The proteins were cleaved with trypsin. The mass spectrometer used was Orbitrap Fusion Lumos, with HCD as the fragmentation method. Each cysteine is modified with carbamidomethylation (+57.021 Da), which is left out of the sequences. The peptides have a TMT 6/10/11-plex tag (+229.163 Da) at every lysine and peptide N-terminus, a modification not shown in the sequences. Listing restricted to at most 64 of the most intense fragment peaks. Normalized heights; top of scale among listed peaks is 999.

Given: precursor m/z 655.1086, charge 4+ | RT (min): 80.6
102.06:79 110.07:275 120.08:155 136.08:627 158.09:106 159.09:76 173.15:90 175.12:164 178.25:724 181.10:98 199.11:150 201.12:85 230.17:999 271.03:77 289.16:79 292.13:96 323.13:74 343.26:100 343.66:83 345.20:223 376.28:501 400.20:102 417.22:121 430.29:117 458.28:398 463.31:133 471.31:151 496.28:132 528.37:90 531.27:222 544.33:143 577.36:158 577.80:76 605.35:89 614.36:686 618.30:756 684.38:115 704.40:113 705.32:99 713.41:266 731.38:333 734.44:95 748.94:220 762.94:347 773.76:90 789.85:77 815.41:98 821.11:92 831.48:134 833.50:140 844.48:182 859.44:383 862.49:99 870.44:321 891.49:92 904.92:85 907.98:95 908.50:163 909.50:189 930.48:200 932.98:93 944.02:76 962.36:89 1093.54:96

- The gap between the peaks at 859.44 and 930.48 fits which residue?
  It works out to 71.04, which fits alanine (A) (residue mass 71.04).

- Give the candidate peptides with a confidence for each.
  1) DIPEADKPTVYAGAISNQGGR (99%)

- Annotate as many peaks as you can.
  102.06 = immonium E; 136.08 = immonium Y; 158.09 = y1-NH3; 175.12 = y1; 181.10 = internal PT-H2O; 199.11 = internal PT; 201.12 = internal TV; 230.17 = intact tag; 289.16 = y3; 292.13 = internal YAG; 345.20 = b1; 400.20 = y4-NH3; 417.22 = y4; 430.29 = a2; 458.28 = b2; 531.27 = y5; 544.33 = internal ADK; 605.35 = b7-H2O^2; 614.36 = b7^2; 618.30 = y6; 684.38 = b4; 704.40 = b9-H2O^2; 713.41 = b9^2; 731.38 = y7; 762.94 = b10^2; 844.48 = b11^2; 859.44 = y9; 870.44 = b6; 908.50 = b13^2; 930.48 = y10; 944.02 = b14^2; 1093.54 = y11

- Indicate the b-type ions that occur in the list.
  b1, b2, b4, b6, b7, b9, b10, b11, b13 and b14.

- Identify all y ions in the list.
  y1, y3, y4, y5, y6, y7, y9, y10 and y11.

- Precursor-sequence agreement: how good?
  Theoretical m/z 655.1051; mass error +5.3 ppm.

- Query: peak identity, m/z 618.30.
  m/z: 618.30 | Ion: y6 | Description: the last 6 residues (SNQGGR), charge 1+